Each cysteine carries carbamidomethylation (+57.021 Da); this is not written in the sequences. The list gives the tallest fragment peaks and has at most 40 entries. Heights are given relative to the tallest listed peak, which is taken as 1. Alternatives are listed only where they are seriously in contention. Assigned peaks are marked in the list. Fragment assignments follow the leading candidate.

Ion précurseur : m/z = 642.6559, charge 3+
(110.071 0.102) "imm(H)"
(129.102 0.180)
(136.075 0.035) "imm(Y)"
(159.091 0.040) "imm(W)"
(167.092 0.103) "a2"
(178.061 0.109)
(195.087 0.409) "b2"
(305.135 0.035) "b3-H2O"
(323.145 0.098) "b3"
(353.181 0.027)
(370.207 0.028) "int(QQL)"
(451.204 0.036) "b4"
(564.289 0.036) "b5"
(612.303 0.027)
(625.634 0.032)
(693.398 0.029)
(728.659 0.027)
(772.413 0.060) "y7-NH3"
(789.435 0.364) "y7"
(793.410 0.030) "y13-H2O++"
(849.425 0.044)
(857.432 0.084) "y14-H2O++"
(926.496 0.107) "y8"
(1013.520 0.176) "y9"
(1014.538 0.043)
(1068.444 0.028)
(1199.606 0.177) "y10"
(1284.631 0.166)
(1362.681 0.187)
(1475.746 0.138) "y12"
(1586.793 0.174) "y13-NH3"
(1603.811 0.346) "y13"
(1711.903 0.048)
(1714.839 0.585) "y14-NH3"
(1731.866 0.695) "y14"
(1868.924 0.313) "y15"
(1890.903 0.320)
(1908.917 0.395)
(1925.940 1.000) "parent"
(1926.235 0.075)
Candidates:
1) GHQQLYWSHPRKFGQG, 0.99
Mods: none
Molecular formula: C88H124N28O22
Intensity explained: 75%
Bond coverage: 9 of 15
Order not fixed by the main ion series: P10-G16

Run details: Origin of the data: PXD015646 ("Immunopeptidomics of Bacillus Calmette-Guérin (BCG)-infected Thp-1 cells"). The study looks for mycobacterial peptides presented by HLA molecules on THP-1 macrophages infected with BCG, to find new tuberculosis vaccine antigens. HLA class I (W6/32) peptides were eluted from infected cells under several conditions (live or heat-killed BCG, with or without IFN-gamma plus anti-IL10, harvested at 1 or 7 days). Each sample was split into two HPLC fraction pools. Sample conditions: organism: Homo sapiens infected with Mycobacterium bovis BCG; strain: THP-1; material: macrophage-like cells (PMA-differentiated); treatment: infection with BCG-GFP; extract: HLA class I-bound peptides (W6/32 immunoprecipitation); fraction: pooled even HPLC fractions. Data were acquired on peptides that had not been treated with a protease. Measured on Orbitrap Fusion Lumos.